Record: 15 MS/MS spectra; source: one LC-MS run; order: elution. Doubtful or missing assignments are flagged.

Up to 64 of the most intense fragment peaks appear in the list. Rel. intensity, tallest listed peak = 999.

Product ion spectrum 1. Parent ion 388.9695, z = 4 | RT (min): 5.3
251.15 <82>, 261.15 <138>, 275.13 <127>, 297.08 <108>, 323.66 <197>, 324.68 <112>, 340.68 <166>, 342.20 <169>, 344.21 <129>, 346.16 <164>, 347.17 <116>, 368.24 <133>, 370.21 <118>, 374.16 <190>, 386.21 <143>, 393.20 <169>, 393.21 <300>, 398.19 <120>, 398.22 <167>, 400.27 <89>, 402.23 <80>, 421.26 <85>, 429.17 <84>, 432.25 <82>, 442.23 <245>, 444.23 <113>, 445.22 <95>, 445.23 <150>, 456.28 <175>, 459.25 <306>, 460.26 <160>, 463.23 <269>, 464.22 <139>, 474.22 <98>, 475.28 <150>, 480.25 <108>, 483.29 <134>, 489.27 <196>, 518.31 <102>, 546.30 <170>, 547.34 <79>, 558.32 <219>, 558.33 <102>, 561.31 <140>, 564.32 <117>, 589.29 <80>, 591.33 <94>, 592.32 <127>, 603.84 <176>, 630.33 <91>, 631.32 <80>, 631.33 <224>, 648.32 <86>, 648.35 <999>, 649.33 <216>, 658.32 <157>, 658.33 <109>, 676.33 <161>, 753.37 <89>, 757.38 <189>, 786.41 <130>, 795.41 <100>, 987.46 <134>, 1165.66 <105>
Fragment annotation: {"y(5)": 463.23, "y(6)": 591.33, "y(7)": 648.35, "y(7)(2+)": 324.68, "y(8)(2+)": 393.20, "y(12)": 1165.66, "b(2)": 251.15, "b(4)": 459.25, "b(5)": 558.32, "b(12)(3+)": 402.23, "y(5)-H2O": 445.22, "y(7)-H2O": 630.33, "y(7)-NH3": 631.32, "y(10)-H2O(2+)": 489.27, "b(3)-H2O": 370.21, "internal HHA": 346.16, "internal HHAV": 445.23}
Interpretation: LHHAVIPHGKGGRSS
Confidence: 99%
Matched intensity: 34%
Source protein: NADH dehydrogenase [ubiquinone] 1 alpha subcomplex subunit 9, mitochondrial (Ndufa9, Q9DC69)
Neutral mass: 1551.849 Da

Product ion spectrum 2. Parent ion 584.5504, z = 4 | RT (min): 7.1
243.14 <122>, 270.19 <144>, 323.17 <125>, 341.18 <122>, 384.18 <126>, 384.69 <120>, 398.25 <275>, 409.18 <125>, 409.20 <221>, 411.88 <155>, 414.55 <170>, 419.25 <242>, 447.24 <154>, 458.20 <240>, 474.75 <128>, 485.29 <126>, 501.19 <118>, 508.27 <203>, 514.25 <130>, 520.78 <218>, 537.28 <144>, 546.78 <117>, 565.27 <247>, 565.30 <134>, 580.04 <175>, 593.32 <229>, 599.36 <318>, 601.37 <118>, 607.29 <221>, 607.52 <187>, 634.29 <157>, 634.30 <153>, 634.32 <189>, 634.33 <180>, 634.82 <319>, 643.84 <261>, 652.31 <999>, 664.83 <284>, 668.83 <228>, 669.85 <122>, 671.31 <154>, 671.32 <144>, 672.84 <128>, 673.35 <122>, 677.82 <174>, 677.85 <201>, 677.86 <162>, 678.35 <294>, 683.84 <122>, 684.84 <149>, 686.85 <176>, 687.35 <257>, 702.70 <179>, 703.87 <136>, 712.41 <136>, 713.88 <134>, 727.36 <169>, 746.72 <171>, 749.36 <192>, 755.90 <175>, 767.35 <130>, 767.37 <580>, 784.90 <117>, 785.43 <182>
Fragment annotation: {"y(7)": 767.37, "b(2)": 270.19, "b(3)": 398.25, "b(4)": 485.29, "b(4)(2+)": 243.14, "b(10)(2+)": 520.78, "b(14)(2+)": 686.85, "b(16)(2+)": 784.90, "y(4)-H2O": 409.18, "y(5)-H2O": 537.28, "y(6)-H2O": 652.31, "y(7)-H2O": 749.36, "b(5)-NH3": 565.30, "b(13)-H2O(2+)": 634.32, "b(13)-NH3(2+)": 634.82, "b(14)-H2O(2+)": 677.85, "parent-H2O(4+)": 580.04, "internal PDKSH": 565.27, "b(14)-H2O(2+) iso1": 678.35, "b(14)(2+) iso1": 687.35}
Interpretation: RLQSPKGSEGSGTSPVPDKSHSP
Confidence: 90%
Matched intensity: 40%
Source protein: Small ribosomal subunit protein uS2m (Mrps2, Q924T2)
Neutral mass: 2334.172 Da

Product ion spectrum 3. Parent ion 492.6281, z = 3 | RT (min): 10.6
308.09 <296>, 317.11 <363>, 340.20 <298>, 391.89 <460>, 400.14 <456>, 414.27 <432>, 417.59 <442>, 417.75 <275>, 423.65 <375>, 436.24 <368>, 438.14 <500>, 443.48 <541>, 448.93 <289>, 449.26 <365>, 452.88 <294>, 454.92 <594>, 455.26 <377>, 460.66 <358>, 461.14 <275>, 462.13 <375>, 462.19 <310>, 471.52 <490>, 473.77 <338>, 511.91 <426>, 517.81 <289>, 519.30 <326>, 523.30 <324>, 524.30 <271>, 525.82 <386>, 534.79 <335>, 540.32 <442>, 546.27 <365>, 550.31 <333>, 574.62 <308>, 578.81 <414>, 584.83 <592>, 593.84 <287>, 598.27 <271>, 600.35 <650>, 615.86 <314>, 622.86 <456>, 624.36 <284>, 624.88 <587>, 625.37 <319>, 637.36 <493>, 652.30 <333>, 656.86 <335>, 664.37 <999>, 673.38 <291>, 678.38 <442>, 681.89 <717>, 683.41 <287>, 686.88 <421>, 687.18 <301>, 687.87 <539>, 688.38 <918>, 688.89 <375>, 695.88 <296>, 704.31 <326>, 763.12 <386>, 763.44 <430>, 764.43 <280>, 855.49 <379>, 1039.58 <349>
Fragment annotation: {"y(4)": 414.27, "y(6)": 664.37, "y(7)": 763.44, "y(8)(2+)": 417.75, "y(12)(2+)": 624.88, "y(13)(2+)": 681.89, "y(12)-H2O(2+)": 615.86, "y(13)-NH3(2+)": 673.38, "b(6)-NH3": 625.37}
Interpretation: LNKTGKAVSYLGPK
Confidence: 90%
Matched intensity: 17%
Source protein: Copper transport protein ATOX1 (Atox1, O08997)
Neutral mass: 1474.862 Da

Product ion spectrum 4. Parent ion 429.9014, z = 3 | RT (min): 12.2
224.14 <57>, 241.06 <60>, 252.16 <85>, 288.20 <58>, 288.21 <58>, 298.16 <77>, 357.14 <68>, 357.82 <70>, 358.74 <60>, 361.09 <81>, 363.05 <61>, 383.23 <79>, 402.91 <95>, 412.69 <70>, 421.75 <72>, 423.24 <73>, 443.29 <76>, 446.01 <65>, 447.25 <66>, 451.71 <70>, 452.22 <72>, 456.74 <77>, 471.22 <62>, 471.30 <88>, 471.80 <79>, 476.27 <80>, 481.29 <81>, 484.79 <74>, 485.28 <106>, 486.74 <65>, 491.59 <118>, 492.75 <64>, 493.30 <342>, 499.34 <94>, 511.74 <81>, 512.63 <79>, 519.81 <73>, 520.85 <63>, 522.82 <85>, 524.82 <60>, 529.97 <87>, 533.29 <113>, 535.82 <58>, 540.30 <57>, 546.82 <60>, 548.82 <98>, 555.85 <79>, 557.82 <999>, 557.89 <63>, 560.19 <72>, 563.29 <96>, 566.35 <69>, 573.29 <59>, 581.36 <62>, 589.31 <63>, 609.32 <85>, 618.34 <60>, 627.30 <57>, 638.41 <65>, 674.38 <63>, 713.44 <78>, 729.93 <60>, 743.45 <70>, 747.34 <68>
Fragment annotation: {"y(2)": 288.20, "y(8)(2+)": 493.30, "y(9)(2+)": 557.82, "y(8)-NH3(2+)": 484.79, "y(9)-H2O(2+)": 548.82}
Interpretation: (ac)-MEARDKQVLR
Confidence: 90%
Matched intensity: 27%
Source protein: Death domain-containing protein CRADD (Cradd, O88843)
Neutral mass: 1286.682 Da

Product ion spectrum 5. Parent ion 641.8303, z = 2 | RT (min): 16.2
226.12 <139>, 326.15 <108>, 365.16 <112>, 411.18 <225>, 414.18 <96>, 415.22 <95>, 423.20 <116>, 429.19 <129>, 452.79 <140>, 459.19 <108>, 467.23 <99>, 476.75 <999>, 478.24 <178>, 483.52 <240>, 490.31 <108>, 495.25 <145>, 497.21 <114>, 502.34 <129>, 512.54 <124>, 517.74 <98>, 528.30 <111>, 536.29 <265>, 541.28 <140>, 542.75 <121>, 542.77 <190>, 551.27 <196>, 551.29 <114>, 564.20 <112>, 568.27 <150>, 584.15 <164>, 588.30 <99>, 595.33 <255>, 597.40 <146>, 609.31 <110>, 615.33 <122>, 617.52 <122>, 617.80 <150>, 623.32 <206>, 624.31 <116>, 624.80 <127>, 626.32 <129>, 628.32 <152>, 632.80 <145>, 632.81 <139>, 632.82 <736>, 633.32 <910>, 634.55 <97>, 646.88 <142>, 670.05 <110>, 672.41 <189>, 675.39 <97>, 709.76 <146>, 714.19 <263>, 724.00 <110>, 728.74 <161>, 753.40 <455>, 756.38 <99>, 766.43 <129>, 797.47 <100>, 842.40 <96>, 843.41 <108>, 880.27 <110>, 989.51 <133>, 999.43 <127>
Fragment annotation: {"y(6)": 753.40, "b(8)": 842.40, "b(6)-H2O": 609.31, "b(9)-H2O(2+)": 476.75, "parent-H2O(2+)": 632.82, "parent-NH3(2+)": 633.32}
Interpretation: QSKDAPQSKFF
Confidence: 60%
Neutral mass: 1281.646 Da

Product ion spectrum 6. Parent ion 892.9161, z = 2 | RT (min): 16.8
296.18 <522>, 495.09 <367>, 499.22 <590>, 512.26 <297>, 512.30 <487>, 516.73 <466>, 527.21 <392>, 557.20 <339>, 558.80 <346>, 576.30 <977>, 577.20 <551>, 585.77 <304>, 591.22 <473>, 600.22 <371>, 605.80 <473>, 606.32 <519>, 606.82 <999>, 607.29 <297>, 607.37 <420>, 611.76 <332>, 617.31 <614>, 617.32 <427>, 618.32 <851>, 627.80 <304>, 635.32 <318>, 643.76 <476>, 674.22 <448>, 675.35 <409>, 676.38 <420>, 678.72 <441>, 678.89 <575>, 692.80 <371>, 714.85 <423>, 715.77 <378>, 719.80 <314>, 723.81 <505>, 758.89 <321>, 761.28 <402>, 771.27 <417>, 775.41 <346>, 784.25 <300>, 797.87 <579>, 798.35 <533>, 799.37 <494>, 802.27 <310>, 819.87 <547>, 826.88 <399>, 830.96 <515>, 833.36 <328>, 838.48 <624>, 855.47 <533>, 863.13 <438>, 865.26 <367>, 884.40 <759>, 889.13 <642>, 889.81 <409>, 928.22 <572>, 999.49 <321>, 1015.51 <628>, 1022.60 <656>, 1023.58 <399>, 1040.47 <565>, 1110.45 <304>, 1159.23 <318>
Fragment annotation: {"y(5)": 576.30, "b(5)": 527.21, "b(7)": 771.27, "b(10)": 1110.45}
Interpretation: PQDGEDEPELVQKETA
Confidence: 90%
Matched intensity: 7%
Source protein: ATP-dependent Clp protease proteolytic subunit, mitochondrial (Clpp, O88696)
Neutral mass: 1783.818 Da

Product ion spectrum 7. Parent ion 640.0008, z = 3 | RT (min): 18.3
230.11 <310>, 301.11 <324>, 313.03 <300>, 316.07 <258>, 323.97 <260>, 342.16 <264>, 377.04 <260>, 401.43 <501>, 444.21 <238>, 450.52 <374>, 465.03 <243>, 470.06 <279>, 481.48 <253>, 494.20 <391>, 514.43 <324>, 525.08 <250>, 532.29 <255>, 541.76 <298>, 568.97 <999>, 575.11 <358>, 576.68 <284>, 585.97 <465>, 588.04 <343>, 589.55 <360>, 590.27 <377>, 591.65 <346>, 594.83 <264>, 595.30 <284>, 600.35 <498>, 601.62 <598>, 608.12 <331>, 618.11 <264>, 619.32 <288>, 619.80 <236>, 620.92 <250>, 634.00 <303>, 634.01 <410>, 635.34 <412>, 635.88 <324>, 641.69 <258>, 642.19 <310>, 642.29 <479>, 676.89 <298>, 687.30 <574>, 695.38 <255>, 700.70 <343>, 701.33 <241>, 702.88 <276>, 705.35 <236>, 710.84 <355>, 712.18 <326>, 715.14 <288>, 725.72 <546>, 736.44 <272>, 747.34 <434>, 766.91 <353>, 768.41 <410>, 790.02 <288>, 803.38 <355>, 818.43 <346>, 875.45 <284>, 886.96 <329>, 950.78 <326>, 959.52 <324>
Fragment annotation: {"y(12)(2+)": 702.88, "y(13)(2+)": 766.91, "b(9)(2+)": 541.76, "b(12)(2+)": 705.35, "b(14)(2+)": 818.43, "b(5)-H2O": 595.30, "b(10)-NH3(2+)": 590.27, "parent-H2O(3+)": 634.00}
Interpretation: FHTQVDKPENGRLIYT
Confidence: 90%
Matched intensity: 11%
Source protein: Transmembrane protein 70, mitochondrial (Tmem70, Q921N7)
Neutral mass: 1916.981 Da

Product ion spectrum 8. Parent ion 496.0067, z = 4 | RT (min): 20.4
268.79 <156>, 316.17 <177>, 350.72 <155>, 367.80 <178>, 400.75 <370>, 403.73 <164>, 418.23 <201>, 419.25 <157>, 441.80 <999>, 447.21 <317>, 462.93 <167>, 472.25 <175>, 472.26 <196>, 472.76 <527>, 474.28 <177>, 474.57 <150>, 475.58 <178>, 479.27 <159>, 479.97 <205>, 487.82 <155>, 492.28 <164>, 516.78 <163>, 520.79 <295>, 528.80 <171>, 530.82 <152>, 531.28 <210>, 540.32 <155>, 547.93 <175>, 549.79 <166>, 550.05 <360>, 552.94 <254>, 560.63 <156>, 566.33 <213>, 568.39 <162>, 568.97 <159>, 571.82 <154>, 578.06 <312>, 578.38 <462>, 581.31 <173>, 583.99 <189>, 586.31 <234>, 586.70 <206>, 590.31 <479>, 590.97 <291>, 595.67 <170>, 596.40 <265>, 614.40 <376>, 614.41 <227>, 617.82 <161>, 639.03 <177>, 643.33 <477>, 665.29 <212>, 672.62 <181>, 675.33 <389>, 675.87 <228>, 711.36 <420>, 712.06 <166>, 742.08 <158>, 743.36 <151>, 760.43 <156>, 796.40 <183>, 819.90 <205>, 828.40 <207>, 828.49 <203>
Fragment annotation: {"y(4)": 447.21, "y(6)": 665.29, "b(7)": 828.49, "b(8)(2+)": 472.26, "b(9)(2+)": 520.79}
Interpretation: HVHNKLVDPLYSMKEGN
Confidence: 90%
Matched intensity: 8%
Source protein: Glucosamine-6-phosphate deaminase 2 (Gnpda2, Q9CRC9)
Neutral mass: 1979.998 Da

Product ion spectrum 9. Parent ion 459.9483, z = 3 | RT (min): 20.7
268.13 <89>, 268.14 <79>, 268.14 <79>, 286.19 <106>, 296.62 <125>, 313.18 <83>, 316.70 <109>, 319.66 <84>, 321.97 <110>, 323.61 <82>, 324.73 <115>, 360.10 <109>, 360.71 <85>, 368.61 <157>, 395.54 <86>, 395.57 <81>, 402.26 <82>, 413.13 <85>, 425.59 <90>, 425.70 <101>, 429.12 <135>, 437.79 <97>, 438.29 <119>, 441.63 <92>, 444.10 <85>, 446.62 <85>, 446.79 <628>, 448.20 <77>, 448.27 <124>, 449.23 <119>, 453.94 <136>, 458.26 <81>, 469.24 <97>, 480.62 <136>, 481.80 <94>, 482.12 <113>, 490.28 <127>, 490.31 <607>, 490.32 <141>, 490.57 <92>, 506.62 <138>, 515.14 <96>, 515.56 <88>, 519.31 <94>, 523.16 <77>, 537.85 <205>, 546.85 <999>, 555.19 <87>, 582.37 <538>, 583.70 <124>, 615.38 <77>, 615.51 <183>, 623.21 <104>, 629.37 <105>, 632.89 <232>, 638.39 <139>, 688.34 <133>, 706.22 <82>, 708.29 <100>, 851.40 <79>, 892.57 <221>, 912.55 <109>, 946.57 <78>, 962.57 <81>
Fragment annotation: {"y(8)": 892.57, "y(8)(2+)": 446.79, "y(9)(2+)": 490.31, "y(10)(2+)": 546.85, "y(11)(2+)": 582.37, "y(12)(2+)": 632.89, "y(9)-NH3": 962.57, "y(10)-H2O(2+)": 537.85, "b(3)-H2O": 268.13, "parent-H2O(3+)": 453.94}
Interpretation: (ac)-ATALSPPRGPKLK
Confidence: 90%
Matched intensity: 40%
Source protein: Signal-transducing adaptor protein 2 (Stap2, Q8R0L1)
Neutral mass: 1376.823 Da

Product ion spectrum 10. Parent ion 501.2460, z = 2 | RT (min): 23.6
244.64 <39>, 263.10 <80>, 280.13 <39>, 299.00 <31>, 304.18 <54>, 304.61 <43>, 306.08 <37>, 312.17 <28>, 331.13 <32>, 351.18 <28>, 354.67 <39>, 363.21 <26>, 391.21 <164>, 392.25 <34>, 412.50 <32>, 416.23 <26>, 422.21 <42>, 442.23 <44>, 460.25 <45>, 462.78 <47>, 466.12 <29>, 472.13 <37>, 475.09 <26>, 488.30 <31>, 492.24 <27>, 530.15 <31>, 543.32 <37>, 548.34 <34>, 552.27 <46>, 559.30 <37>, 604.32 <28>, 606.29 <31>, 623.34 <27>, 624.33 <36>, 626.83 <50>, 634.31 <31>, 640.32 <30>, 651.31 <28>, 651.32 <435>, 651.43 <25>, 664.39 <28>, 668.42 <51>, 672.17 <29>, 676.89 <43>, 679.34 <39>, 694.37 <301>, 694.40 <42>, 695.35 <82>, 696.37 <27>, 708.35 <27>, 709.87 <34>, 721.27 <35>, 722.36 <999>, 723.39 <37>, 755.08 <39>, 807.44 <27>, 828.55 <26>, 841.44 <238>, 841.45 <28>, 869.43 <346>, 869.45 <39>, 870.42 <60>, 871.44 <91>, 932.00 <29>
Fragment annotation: {"y(2)": 280.13, "b(2)": 304.18, "b(3)": 391.21, "b(4)(2+)": 244.64, "b(5)": 651.32, "b(6)": 722.36, "b(7)": 869.43, "y(2)-NH3": 263.10, "b(5)-NH3": 634.31, "a(3)": 363.21, "a(6)": 694.37, "a(7)": 841.44, "parent-H2O(2+)": 492.24}
Interpretation: RFSPYAFN
Confidence: 99%
Matched intensity: 60%
Source protein: Proteasome subunit beta type-1 (Psmb1, O09061)
Neutral mass: 1000.477 Da

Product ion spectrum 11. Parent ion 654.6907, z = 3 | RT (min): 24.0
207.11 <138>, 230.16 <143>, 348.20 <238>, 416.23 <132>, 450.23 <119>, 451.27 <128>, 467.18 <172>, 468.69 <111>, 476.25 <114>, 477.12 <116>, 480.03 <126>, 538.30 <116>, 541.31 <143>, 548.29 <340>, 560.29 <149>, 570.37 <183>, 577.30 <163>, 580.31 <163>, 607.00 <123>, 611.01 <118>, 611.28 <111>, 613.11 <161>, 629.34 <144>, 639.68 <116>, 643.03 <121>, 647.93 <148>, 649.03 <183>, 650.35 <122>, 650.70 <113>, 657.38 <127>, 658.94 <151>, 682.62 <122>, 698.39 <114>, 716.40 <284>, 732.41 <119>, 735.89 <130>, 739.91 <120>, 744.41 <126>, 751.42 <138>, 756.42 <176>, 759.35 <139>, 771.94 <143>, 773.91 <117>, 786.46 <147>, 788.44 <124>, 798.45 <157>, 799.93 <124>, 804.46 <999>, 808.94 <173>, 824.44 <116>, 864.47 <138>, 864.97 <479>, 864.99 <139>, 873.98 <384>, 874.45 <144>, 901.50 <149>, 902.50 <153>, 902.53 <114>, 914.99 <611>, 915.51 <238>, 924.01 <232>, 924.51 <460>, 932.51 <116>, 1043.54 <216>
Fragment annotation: {"y(8)(2+)": 416.23, "y(9)": 932.51, "y(12)(2+)": 629.34, "y(16)(2+)": 864.47, "b(4)": 476.25, "b(5)": 577.30, "b(7)": 804.46, "b(8)": 901.50, "b(17)(2+)": 924.01, "y(10)-H2O": 1043.54, "b(7)-H2O": 786.46, "b(16)-NH3(2+)": 864.97, "b(17)-H2O(2+)": 914.99, "a(2)": 207.11, "parent-NH3(3+)": 649.03, "b(8) iso1": 902.50, "b(17)(2+) iso1": 924.51}
Interpretation: SFLQTKVPETTQKASVTP
Confidence: 99%
Matched intensity: 39%
Source protein: GTP:AMP phosphotransferase AK3, mitochondrial (Ak3, Q9WTP7)
Neutral mass: 1961.050 Da

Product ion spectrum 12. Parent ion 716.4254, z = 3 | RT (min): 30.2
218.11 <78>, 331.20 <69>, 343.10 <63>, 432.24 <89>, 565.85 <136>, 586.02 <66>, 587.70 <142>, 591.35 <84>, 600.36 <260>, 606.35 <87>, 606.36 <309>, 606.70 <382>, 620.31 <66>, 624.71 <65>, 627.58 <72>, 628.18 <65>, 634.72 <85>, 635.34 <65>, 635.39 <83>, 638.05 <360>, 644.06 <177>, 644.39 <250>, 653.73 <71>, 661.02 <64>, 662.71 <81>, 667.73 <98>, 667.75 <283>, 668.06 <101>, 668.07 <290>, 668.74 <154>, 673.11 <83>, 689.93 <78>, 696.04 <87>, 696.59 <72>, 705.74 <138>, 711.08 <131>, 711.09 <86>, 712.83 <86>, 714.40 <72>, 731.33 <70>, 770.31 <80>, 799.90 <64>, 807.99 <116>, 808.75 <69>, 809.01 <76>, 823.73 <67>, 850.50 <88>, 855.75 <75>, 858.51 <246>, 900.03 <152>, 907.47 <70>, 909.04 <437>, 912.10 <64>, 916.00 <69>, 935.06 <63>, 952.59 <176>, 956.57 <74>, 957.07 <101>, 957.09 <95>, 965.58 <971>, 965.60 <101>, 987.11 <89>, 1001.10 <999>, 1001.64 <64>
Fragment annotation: {"y(2)": 218.11, "y(3)": 331.20, "y(4)": 432.24, "b(11)(2+)": 565.85, "b(16)(2+)": 807.99, "b(17)(2+)": 858.51, "b(18)(2+)": 909.04, "b(19)(2+)": 965.58, "b(20)(2+)": 1001.10, "b(18)-H2O(2+)": 900.03, "b(19)-H2O(2+)": 956.57, "b(19)-NH3(2+)": 957.07}
Interpretation: TVKKIAIFGATGRTGLTTLAQ
Confidence: 90%
Matched intensity: 36%
Source protein: Flavin reductase (NADPH) (Blvrb, Q923D2)
Neutral mass: 2146.254 Da

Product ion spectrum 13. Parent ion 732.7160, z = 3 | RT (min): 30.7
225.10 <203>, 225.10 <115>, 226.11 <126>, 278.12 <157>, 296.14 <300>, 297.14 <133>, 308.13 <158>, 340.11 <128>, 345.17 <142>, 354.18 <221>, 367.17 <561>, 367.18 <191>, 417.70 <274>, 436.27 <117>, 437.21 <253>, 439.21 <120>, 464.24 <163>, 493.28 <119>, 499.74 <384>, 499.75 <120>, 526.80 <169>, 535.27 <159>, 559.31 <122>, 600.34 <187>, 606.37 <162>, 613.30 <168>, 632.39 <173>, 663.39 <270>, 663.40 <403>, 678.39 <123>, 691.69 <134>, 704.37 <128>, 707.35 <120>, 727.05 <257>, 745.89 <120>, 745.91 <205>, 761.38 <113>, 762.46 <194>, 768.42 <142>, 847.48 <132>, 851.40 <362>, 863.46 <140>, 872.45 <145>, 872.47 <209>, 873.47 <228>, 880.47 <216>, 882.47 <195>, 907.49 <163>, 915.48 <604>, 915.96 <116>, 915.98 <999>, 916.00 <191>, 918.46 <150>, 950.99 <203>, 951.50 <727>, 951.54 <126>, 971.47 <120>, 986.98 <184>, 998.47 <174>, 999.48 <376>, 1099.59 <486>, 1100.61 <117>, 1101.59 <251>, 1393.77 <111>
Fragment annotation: {"y(4)": 437.21, "y(6)": 678.39, "y(8)": 872.47, "y(11)": 1099.59, "y(19)(2+)": 915.48, "y(20)(2+)": 950.99, "b(2)": 225.10, "b(3)": 296.14, "b(4)": 367.17, "b(6)": 535.27, "b(8)": 707.35, "b(8)(2+)": 354.18, "b(10)": 851.40, "b(11)": 998.47, "b(11)(2+)": 499.74, "b(14)(2+)": 613.30, "b(19)(2+)": 880.47, "b(3)-H2O": 278.12, "b(8)-H2O(2+)": 345.17, "parent-NH3(3+)": 727.05, "internal GHKL": 436.27, "y(8) iso1": 873.47, "y(19)(2+) iso1": 915.98}
Interpretation: SHAAPAATSGFVGAVGHKLPSFS
Confidence: 99%
Matched intensity: 47%
Source protein: Peroxisomal multifunctional enzyme type 2 (Hsd17b4, P51660)
Neutral mass: 2195.126 Da

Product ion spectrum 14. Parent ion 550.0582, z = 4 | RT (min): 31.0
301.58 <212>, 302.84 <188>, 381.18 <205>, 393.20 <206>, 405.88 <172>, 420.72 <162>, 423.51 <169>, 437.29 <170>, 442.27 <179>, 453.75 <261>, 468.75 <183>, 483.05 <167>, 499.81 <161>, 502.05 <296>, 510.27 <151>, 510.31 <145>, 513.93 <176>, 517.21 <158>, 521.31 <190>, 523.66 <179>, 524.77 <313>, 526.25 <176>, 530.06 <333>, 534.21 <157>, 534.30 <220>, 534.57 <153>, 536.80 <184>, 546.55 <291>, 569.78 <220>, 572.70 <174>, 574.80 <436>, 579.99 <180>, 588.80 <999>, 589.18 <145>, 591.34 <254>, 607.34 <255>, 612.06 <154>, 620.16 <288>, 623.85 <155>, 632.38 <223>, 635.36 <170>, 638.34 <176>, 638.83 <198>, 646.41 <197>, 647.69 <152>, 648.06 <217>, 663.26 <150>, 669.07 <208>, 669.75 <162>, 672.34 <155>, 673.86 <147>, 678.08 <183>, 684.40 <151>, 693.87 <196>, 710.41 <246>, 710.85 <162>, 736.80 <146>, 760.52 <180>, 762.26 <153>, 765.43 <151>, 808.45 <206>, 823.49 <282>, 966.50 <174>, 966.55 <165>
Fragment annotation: {"y(5)": 710.41, "y(6)": 823.49, "y(10)(2+)": 632.38, "b(9)(2+)": 524.77, "b(10)(2+)": 588.80, "b(11)(2+)": 638.34, "b(14)(2+)": 808.45, "b(15)(3+)": 591.34, "y(5)-CH4SO": 646.41, "y(10)-NH3(2+)": 623.85}
Interpretation: ARRTNSTFNQVVLKRLFM(ox)
Confidence: 90%
Matched intensity: 23%
Source protein: Large ribosomal subunit protein eL18 (Rpl18, P35980)
Neutral mass: 2196.204 Da

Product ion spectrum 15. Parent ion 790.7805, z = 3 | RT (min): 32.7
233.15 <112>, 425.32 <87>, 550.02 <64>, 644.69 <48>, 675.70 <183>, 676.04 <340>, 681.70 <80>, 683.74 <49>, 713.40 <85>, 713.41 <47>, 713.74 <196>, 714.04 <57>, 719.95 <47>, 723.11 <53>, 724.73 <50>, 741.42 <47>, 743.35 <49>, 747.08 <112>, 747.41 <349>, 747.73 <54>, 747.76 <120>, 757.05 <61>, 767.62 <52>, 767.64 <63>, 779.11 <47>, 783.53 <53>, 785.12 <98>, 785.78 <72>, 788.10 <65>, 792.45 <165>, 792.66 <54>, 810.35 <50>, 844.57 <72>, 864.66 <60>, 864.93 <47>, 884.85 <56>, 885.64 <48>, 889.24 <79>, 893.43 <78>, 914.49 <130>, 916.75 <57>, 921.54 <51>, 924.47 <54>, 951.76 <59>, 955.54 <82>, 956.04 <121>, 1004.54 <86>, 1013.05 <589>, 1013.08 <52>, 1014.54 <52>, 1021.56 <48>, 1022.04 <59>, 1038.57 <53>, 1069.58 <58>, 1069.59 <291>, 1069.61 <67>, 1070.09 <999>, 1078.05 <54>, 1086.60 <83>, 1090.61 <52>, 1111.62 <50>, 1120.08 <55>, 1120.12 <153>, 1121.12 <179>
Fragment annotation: {"y(2)": 233.15, "y(19)(2+)": 1086.60, "y(19)(3+)": 724.73, "b(4)": 425.32, "b(17)(2+)": 955.54, "b(18)(2+)": 1013.05, "b(19)(2+)": 1069.59, "b(20)(2+)": 1120.12, "b(18)-NH3(2+)": 1004.54, "b(20)-NH3(2+)": 1111.62, "b(17)(2+) iso1": 956.04}
Interpretation: VVLLVINHKYRNSSNTADITI
Confidence: 90%
Matched intensity: 24%
Source protein: Cell cycle control protein 50A (Tmem30a, Q8VEK0)
Neutral mass: 2369.320 Da

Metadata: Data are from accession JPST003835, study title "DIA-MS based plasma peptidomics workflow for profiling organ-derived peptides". The sample is from Mus musculus. Sample conditions: material: liver; extract: endogenous peptide extract. No digest: the peptides were measured without adding a protease. Instrument = timsTOF HT.